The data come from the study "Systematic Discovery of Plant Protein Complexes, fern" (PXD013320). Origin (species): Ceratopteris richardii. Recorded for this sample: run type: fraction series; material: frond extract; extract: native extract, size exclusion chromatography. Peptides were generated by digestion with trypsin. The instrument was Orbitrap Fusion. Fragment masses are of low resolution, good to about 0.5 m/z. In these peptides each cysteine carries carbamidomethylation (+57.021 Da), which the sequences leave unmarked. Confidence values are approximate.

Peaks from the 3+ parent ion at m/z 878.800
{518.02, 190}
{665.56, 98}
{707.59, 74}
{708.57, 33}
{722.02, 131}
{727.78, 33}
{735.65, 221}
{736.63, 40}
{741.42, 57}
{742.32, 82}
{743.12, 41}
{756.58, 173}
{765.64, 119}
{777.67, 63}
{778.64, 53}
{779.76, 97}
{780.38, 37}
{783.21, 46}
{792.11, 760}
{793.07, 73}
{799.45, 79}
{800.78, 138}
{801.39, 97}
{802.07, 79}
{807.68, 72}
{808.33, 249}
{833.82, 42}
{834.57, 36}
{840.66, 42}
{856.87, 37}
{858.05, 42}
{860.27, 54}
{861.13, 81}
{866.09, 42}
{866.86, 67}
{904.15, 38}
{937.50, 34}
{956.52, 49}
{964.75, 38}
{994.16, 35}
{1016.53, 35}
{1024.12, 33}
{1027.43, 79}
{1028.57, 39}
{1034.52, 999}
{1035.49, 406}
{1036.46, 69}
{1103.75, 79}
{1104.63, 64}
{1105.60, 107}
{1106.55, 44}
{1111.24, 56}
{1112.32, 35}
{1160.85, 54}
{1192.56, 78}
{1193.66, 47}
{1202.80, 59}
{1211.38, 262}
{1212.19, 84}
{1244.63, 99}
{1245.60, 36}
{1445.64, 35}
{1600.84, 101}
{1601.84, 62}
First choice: VEVLQVEGHLPQLSAPETFNSALR (90%)
Mods: none | Calculated mass: 2633.3813 Da | Cleavages seen: 6 of 23 | Protein: AB hydrolase-1 domain-containing protein (KP509_25G039400, A0A8T2RPL1) | Residues: 264-287 | Organism: Ceratopteris richardii | Precursor neutral mass: 2633.378 Da
Matched peaks:
1034.52 y9
792.11 b15-H2O(2+)
1035.49 y9 M+1
808.33 y7
518.02 y9(2+)
756.58 b14-H2O(2+)
800.78 b15(2+)
722.02 b13(2+)
765.64 b14(2+)
1105.60 y10
1600.84 b15
665.56 b12(2+)
1192.56 y11
1601.84 b15 M+1
1193.66 y11 M+1
1106.55 y10 M+1
780.38 b7-NH3
1016.53 y9-H2O
937.50 y8